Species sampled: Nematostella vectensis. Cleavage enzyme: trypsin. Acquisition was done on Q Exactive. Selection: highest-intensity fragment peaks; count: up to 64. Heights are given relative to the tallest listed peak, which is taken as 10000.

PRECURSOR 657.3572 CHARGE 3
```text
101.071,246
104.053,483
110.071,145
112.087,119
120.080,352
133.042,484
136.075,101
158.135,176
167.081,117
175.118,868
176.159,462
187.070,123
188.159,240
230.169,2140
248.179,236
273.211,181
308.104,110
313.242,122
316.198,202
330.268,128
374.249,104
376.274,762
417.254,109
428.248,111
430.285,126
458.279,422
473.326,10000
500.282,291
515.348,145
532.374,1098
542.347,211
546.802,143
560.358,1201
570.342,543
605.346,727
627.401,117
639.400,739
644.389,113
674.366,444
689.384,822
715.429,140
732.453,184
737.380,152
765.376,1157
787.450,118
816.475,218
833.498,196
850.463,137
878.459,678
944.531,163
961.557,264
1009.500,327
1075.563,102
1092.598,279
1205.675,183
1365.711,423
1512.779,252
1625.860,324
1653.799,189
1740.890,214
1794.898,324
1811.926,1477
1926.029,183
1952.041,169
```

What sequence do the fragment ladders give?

The precursor has m/z 657.3572 and charge 3+, which gives a neutral mass of 1969.050 Da.

Stepping through the y ions from the C-terminus, beginning from water plus a proton (19.018):
y1 175.118: +156.100 = R
y2 532.374: +357.256 = K(+229.16)
y4 732.453: +200.079 = a gap consistent with A + E
y5 833.498: +101.045 = T
y6 961.557: +128.059 = Q
y7 1092.598: +131.041 = M
y8 1205.675: +113.077 = L/I
y9 1365.711: +160.036 = C(+57.02)
y10 1512.779: +147.068 = F
y11 1625.860: +113.081 = L/I
Subtract the last y ion from the whole peptide (MH+): 344.20 = D with the terminal +229.16

b series (read from the N-terminus; start 1.007, a proton):
b2 458.279: +457.272 = a gap consistent with D + L/I, or E + V, or M + P, after taking off the terminal +229.16
b3 605.346: +147.067 = F
b4 765.376: +160.030 = C(+57.02)
b5 878.459: +113.083 = L/I
b6 1009.500: +131.041 = M

That gives (+229.16)-DLFC(+57.02)LMQT<200.079>K(+229.16)R; these steps do not settle the rest. I and L are not distinguished.

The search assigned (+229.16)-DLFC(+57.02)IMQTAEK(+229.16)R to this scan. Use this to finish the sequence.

AE accounts for the 200.079 gap (calc. 200.080).
The whole peptide comes to 1969.053 Da, against 1969.050 measured.

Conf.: very high
Peak labels:
mz,ion
101.071,imm(Q)
104.053,imm(M)
112.087,imm(R-NH3)
120.080,imm(F)
133.042,imm(C(cam))
175.118,y1
230.169,whole tag
417.254,y5++
430.285,a2
458.279,b2
515.348,y2-NH3
532.374,y2
546.802,y7++
605.346,b3
644.389,y3-NH3
715.429,y4-NH3
732.453,y4
737.380,a4
765.376,b4
816.475,y5-NH3
833.498,y5
850.463,a5
878.459,b5
944.531,y6-NH3
961.557,y6
1009.500,b6
1075.563,y7-NH3
1092.598,y7
1205.675,y8
1365.711,y9
1512.779,y10
1625.860,y11